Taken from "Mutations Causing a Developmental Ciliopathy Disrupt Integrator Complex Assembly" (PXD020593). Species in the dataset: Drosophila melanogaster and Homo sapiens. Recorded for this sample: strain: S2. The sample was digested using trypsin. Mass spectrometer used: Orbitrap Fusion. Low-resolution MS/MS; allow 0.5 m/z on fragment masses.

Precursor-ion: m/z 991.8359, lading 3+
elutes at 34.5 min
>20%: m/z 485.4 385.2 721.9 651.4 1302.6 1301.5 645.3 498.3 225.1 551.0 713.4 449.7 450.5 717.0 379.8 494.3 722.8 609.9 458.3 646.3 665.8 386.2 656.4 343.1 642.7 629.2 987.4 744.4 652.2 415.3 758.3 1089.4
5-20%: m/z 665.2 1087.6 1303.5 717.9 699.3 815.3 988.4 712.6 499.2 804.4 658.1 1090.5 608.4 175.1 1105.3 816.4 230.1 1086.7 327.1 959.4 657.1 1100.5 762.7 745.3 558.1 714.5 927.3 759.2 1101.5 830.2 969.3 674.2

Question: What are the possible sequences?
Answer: HSPPPLEASALDNIVMPDNC(+57.02)AVFLPLR
Certainty: 0.99
Competing matches: n/a

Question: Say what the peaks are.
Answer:
175.1,y1
225.1,b2
379.8,b7^2+
385.2,y3
386.2,y3 M+1
415.3,b8^2+
494.3,b10^2+
498.3,y4
499.2,y4 M+1
551.0,b11^2+
608.4,b12^2+
629.2,b6
645.3,y5
646.3,y5 M+1
651.4,y11^2+
656.4,b13-H2O^2+
665.8,b13^2+
717.0,y12^2+
721.9,b14^2+
744.4,y6
745.3,y6 M+1
758.3,b7
759.2,b7 M+1
815.3,y7
959.4,a10
987.4,b10
1089.4,y9
1090.5,y9 M+1
1100.5,b11
1101.5,b11 M+1
1301.5,y11

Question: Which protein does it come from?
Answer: ATP-dependent DNA helicase 2 subunit 1 (Irbp, Q23976, Drosophila melanogaster), residues 82 to 108.

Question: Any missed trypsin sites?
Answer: Count: 0.

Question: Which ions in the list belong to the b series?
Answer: b2, b6, b7, b8, b10, b11, b12, b13 and b14.

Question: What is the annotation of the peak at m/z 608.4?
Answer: At m/z 608.4: b12^2+, corresponding to the first 12 residues (HSPPPLEASALD), charge 2+.